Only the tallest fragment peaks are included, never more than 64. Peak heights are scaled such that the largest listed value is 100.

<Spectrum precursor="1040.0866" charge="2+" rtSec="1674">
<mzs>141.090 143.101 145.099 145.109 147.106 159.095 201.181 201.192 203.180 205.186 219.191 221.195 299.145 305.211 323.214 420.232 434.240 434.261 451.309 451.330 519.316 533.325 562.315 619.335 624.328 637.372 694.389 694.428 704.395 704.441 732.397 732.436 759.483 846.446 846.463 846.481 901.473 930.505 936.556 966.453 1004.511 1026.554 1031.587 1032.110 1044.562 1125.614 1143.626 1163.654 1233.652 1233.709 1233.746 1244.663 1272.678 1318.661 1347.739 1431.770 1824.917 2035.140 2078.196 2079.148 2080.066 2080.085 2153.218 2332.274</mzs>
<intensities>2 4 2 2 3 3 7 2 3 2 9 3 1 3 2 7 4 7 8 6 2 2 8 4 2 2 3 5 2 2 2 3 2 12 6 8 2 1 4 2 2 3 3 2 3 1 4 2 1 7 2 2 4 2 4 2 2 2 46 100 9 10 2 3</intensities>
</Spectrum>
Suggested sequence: [iTRAQ8plex]-EQGLNPTVELGWK[iTRAQ8plex] 99%
Mods: an iTRAQ 8-plex tag on the N-terminus and an iTRAQ 8-plex tag on K13
Theoretical neutral mass: 2078.1622 Da
Bond coverage: 10 of 12
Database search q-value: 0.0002
Species: Arachis hypogaea
Precursor neutral mass: 2078.159 Da
Stretches of unproven order: P6-T7, G11-W12
Marked peaks:
m/z 562.315: b2+
m/z 451.309: y1+
m/z 1233.709: y8+
m/z 434.261: b1+
m/z 846.463: b5+
m/z 694.428: y3+
m/z 936.556: y5+
m/z 1272.678: b9+
m/z 1143.626: b8+
m/z 619.335: b3+
m/z 1347.739: y9+
m/z 1044.562: b7+
m/z 1031.587: precursor-NH3++
m/z 305.211: cleaved tag
m/z 1026.554: b7-H2O+
m/z 1125.614: b8-H2O+

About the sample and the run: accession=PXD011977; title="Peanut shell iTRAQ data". Species: Arachis hypogaea. Sample details: run type: fraction series; material: shell; extract: high-pH reversed-phase peptide fraction; itraq channels: mixed treatment conditions. Enzyme used for proteolysis: trypsin. The instrument used was TripleTOF 5600.